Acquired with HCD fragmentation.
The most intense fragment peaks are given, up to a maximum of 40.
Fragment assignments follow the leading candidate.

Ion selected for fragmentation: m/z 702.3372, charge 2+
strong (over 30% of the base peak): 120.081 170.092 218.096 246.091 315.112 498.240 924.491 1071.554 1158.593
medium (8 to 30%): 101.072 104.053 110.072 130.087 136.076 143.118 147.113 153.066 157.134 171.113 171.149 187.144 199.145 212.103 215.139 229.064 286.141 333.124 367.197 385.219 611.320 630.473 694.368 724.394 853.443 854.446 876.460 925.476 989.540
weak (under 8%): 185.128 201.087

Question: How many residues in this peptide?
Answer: Number of residues: 12.

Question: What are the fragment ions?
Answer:
147.11  y1
367.20  y3
498.24  y4
611.32  y5
724.39  y6
853.44  y7
924.49  y8
1071.55  y9
1158.59  y10
246.09  b2
333.12  b3
130.09  y1-NH3
229.06  b2-NH3
315.11  b3-H2O
218.10  a2
201.09  AE internal
104.05  imm. M
120.08  imm. F
136.08  imm. Y

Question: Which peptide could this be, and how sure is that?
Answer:
1. NMSFAEIIMGYK, 99%

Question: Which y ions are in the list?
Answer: y1, y3, y4, y5, y6, y7, y8, y9 and y10.

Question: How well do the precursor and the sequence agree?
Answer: m/z (calc) = 702.3385; error = -1.9 ppm.